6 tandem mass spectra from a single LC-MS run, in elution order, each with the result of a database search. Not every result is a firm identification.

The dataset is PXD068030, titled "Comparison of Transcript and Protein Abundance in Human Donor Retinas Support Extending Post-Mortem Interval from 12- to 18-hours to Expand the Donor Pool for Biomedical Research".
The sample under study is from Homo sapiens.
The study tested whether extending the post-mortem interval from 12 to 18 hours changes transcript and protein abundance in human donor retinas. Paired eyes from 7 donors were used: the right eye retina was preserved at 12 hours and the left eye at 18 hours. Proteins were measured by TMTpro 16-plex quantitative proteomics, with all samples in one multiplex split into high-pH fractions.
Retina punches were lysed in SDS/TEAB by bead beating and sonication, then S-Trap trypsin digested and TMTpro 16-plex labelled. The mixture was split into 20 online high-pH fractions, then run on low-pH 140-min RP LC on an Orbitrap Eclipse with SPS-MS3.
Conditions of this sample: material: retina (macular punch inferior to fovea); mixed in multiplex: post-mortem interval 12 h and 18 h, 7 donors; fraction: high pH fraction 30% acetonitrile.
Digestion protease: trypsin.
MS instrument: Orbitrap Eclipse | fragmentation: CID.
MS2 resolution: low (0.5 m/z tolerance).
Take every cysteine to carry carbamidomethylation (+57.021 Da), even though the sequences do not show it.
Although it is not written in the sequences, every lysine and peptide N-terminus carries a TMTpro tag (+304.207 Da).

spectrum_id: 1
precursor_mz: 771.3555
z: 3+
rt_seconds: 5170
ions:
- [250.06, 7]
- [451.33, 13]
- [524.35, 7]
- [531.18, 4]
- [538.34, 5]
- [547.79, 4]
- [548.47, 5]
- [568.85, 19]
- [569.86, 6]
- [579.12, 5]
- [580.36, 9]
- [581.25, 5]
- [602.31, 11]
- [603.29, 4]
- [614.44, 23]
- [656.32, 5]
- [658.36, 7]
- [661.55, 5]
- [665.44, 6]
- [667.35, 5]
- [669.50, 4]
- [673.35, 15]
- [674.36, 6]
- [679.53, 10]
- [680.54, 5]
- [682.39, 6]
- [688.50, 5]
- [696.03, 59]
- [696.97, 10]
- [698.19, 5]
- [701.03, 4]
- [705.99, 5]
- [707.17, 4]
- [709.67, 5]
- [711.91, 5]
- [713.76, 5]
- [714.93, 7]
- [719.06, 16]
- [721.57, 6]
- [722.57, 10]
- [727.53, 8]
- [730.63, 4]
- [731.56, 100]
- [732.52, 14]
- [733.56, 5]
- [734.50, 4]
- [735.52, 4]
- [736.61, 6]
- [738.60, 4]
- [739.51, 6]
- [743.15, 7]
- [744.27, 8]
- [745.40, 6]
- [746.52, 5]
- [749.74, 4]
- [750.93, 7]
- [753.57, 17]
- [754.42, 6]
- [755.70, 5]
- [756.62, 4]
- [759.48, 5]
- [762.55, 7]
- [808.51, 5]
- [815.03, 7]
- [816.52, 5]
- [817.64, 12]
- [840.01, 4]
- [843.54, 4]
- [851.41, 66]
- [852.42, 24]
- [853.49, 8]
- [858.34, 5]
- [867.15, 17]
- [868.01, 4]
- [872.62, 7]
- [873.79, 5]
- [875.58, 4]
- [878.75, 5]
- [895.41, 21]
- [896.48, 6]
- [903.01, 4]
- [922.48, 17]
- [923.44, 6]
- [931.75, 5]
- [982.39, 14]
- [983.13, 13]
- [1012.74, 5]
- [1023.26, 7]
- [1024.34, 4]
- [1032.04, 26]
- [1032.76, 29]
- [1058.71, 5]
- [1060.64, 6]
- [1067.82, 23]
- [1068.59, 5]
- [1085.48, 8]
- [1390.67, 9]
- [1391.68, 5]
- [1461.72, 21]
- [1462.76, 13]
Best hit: SSWVMTCAYAPSGNFVAC
Conf.: 0.90
Other candidates: none
PTMs: only the fixed ones
Molecular formula: C95[13C]7H151N23[15N]2O30S3
Error: +2.2 ppm
Cleavage: one end was not made by the enzyme
Annotation: y(2) +AC 250.06, y(6) 667.35, y(8) +PS 851.41, y(9) +A 922.48, y(10) +Y 1085.48, b(3) +SSW 665.44, b(5) +VM 895.41, b(8)(2+) +TCA 614.44, b(9) +Y 1390.67, b(9)(2+) 696.03, b(10) +A 1461.72, b(10)(2+) 731.56, b(15)(2+) 982.39, b(16)(2+) +V 1032.04, b(17)(2+) +A 1067.82, b(10)-18(2+) 722.57, a(2) 451.33, y(8) iso1 852.42, b(5) iso1 896.48, y(9) iso1 923.44, b(9) iso1 1391.68, b(10) iso1 1462.76

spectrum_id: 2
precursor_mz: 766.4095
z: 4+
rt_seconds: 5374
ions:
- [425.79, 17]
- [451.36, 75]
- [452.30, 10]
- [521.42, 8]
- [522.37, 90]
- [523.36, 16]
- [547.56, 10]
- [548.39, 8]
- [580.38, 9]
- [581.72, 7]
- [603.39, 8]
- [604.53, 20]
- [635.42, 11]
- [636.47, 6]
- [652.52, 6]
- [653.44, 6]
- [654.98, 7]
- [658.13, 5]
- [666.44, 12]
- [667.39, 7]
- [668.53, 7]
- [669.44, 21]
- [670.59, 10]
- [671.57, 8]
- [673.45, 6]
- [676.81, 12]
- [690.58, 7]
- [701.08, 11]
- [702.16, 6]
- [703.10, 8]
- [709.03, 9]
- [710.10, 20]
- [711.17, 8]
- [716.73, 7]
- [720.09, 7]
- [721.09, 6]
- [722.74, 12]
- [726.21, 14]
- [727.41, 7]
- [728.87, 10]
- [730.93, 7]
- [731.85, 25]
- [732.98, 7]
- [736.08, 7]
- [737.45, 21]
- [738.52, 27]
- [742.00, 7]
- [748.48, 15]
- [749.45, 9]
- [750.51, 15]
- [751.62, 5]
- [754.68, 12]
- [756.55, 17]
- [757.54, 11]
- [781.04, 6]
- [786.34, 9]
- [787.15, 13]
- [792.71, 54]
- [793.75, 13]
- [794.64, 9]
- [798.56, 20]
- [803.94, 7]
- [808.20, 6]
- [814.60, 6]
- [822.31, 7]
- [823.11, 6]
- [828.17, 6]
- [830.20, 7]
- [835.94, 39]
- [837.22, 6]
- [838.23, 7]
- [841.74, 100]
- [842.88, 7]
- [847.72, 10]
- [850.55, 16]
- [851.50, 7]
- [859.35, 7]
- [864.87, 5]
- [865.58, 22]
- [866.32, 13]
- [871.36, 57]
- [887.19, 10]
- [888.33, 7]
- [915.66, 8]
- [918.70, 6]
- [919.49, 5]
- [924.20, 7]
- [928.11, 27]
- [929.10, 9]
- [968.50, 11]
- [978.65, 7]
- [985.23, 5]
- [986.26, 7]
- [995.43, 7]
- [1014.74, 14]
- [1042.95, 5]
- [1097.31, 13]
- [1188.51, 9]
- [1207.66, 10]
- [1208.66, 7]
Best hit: YVVALQDNPNPAGEESGFLSFAK via the M+1 peak
Conf.: 0.85
Other candidates: YVVALQDN(deam)PNPAGEESGFLSFAK [0.10]
PTMs: only the fixed ones
Molecular formula: C127[13C]14H215N29[15N]4O42
Annotation, taking the likeliest candidate: y(1) +K 451.36, y(2) +A 522.37, y(3) +F 669.44, y(4) +S 756.55, y(15)(2+) 928.11, b(3) +YVV 666.44, b(4) +A 737.45, b(5) +L 850.55, b(6) +Q 978.65, b(8) +DN 1207.66, b(14)(2+) 887.19, b(18)(2+) 1097.31, y(10)(2+) or b(10)(2+) 710.10, y(11)(2+) or y(4)-18 738.52, y(1) iso1 452.30, y(2) iso1 523.36, y(3) iso1 670.59, y(4) iso1 757.54, b(8) iso1 1208.66

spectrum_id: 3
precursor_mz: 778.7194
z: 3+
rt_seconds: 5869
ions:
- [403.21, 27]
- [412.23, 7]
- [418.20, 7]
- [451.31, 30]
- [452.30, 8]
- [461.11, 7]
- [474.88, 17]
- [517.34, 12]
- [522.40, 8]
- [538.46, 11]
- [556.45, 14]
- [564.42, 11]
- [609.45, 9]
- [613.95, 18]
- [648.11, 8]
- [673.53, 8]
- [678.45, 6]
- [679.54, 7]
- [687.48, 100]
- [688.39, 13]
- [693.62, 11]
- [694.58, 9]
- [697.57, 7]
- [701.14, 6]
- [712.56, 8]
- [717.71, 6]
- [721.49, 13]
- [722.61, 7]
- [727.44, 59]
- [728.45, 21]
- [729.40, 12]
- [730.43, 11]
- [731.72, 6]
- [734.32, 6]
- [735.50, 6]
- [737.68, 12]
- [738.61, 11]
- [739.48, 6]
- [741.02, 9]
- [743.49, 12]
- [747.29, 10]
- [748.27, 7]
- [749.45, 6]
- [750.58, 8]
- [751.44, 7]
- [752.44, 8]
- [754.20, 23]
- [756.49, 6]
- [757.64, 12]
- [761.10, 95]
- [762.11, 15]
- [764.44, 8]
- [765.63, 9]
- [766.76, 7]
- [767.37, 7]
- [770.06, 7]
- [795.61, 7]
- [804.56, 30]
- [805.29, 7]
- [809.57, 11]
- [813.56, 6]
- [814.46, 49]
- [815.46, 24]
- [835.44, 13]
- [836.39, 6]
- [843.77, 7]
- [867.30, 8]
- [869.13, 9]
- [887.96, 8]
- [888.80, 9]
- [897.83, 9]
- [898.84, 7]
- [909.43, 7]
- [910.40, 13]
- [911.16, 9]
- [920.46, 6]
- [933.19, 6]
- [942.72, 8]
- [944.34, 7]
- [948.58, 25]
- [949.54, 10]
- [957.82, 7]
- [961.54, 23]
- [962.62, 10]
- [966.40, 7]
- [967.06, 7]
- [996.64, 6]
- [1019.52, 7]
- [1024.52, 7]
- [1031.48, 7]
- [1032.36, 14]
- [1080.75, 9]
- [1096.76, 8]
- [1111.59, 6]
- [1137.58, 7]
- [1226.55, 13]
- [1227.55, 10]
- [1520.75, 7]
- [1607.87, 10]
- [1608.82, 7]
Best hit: ATENDIYN(deam)FFSPLNPMR
Conf.: 0.95
Other candidates: none
PTMs: deamidation on N8
Molecular formula: C99[13C]7H157N23[15N]2O32S
Error: +1.8 ppm
Annotation: y(3) +PMR 403.21, y(4) +N 517.34, y(6) +PL 727.44, y(7) +S 814.46, y(8) +F 961.54, y(12)(2+) 750.58, b(5) 835.44, b(6) +I 948.58, b(7) +Y 1111.59, b(7)(2+) 556.45, b(8) +N(deam) 1226.55, b(8)(2+) 613.95, b(9)(2+) +F 687.48, b(10) +F 1520.75, b(10)(2+) 761.10, b(11) +S 1607.87, b(11)(2+) 804.56, b(13)(2+) +PL 909.43, b(16)(2+) +NPM 1080.75, b(9)-18(2+) 678.45, y(6) iso1 728.45, y(7) iso1 815.46, b(5) iso1 836.39, b(6) iso1 949.54, y(8) iso1 962.62, b(8) iso1 1227.55, b(11) iso1 1608.82

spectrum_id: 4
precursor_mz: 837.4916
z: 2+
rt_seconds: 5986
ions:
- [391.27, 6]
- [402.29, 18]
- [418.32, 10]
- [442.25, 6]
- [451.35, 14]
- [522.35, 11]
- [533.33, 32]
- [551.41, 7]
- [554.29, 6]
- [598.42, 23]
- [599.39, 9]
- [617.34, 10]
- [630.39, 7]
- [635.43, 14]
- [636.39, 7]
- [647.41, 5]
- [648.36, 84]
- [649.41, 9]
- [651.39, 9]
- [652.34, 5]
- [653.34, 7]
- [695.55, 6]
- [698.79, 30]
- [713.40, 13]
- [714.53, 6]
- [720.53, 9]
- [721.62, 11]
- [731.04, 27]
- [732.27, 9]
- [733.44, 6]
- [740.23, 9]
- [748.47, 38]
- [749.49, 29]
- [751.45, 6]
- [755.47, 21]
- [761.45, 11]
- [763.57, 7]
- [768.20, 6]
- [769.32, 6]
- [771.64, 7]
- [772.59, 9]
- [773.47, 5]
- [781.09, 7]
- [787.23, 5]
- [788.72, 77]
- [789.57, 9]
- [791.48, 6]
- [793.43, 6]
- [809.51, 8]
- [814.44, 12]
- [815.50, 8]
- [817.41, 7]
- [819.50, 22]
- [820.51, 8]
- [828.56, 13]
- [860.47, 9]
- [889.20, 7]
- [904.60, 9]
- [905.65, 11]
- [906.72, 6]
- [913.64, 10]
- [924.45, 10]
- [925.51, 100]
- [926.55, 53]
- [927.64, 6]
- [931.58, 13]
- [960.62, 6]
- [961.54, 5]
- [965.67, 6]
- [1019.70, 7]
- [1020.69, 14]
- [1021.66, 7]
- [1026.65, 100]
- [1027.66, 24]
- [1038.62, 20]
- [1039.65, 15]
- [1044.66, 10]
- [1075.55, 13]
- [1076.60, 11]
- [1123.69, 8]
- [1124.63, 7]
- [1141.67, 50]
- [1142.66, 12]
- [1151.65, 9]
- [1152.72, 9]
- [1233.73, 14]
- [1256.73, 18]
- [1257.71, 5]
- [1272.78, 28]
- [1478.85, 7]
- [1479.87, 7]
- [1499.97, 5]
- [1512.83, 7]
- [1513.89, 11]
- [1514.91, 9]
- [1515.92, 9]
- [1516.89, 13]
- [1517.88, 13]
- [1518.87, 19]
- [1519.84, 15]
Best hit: LDN(deam)LVAILDINR
Conf.: 0.99
Other candidates: none
PTMs: deamidation on N3
Molecular formula: C68[13C]7H129N17[15N]2O23
Error: +0.1 ppm
Annotation: y(3) +INR 402.29, y(7) 814.44, y(9) +LV 1026.65, y(10) +N(deam) 1141.67, y(11) +D 1256.73, b(1) +L 418.32, b(2) +D 533.33, b(3) +N(deam) 648.36, b(4) +L 761.45, b(5) +V 860.47, b(6) +A 931.58, b(7) +I 1044.66, b(9) +LD 1272.78, b(11) +IN 1499.97, y(10)-18 1123.69, y(8) or b(6)-18 913.64, p-18(2+) 828.56, b(3) iso1 649.41, y(7) iso1 815.50, y(10) iso1 1142.66, y(11) iso1 1257.71

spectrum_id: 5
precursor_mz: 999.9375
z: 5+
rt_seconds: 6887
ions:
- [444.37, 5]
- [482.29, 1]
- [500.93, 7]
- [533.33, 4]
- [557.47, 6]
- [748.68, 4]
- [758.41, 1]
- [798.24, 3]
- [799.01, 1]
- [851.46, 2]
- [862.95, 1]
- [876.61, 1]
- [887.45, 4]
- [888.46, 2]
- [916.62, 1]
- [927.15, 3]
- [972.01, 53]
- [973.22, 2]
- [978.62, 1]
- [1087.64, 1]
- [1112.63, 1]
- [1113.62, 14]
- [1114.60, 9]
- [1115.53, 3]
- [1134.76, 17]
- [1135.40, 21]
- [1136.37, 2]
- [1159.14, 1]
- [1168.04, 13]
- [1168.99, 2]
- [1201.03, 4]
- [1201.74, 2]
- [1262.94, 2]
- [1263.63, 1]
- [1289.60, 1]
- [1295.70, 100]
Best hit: LDPQELLPWVVPNNQGIAQEEALHLIDEMDLN(deam)GDKK
Conf.: 0.35
Other candidates: LDPQELLPWVVPNN(deam)QGIAQEEALHLIDEMDLNGDKK [0.20]; LDPQELLPWVVPN(deam)NQGIAQEEALHLIDEMDLNGDKK [0.20]; LDPQELLPWVVPNNQGIAQ(deam)EEALHLIDEMDLNGDKK [0.05]
Annotation, taking the likeliest candidate: y(19)(3+) 927.15, y(25)(3+) 1134.76, y(26)(3+) +V 1168.04, b(2) +LD 533.33, b(5) +PQE 887.45, b(5)(2+) 444.37, b(6)(2+) +L 500.93, b(7) +L 1113.62, b(7)(2+) 557.47, b(5) iso1 888.46, b(7) iso1 1114.60

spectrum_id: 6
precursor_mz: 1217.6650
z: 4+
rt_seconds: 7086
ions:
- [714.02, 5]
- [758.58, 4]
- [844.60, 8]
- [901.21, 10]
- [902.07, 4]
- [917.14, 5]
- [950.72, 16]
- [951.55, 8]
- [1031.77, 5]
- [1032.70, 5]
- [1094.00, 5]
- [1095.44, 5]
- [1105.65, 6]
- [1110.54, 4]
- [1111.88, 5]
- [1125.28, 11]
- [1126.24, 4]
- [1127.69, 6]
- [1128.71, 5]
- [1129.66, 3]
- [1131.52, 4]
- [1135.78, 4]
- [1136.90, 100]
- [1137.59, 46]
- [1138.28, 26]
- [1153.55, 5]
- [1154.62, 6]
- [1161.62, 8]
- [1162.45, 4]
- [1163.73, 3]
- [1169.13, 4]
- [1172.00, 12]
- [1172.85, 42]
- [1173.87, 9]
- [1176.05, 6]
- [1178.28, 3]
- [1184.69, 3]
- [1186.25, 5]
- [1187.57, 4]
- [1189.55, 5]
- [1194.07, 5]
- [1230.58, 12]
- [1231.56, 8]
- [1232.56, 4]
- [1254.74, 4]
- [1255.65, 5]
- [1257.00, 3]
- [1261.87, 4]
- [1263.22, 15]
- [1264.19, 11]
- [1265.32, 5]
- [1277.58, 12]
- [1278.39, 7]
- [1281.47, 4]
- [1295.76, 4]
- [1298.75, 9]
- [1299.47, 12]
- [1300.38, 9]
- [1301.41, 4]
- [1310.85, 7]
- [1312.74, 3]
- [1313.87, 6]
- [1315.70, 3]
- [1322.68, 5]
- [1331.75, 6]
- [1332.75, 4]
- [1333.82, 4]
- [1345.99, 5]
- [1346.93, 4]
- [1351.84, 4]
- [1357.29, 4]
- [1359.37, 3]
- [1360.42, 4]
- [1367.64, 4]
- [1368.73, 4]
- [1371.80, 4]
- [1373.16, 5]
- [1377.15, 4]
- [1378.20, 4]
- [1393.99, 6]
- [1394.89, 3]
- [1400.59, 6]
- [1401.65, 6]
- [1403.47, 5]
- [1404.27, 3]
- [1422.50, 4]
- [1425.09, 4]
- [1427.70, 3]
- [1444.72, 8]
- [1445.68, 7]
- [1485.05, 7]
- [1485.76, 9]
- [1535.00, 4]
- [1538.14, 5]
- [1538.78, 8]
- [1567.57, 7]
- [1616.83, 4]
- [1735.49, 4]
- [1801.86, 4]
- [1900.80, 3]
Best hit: AIAANEADAVTLDAGLVYDAYLAPNN(deam)LKPVVAEFYGSK
Conf.: 0.50
Other candidates: AIAANEADAVTLDAGLVYDAYLAPN(deam)NLKPVVAEFYGSK [0.30]
Annotation, taking the likeliest candidate: y(4) 758.58, y(7) +AEF 1105.65, y(15)(2+) 1136.90, y(16)(2+) +A 1172.00, y(20)(2+) 1403.47, b(9) 1131.52, b(10) +V 1230.58, b(11) +T 1331.75, b(12) +L 1444.72, b(15)(2+) +DAG 844.60, b(16)(2+) +L 901.21, b(17)(2+) +V 950.72, b(20)(2+) +YDA 1125.28, b(22)(2+) +YL 1263.22, b(23)(2+) +A 1298.75, b(10) iso1 1231.56, b(11) iso1 1332.75, b(12) iso1 1445.68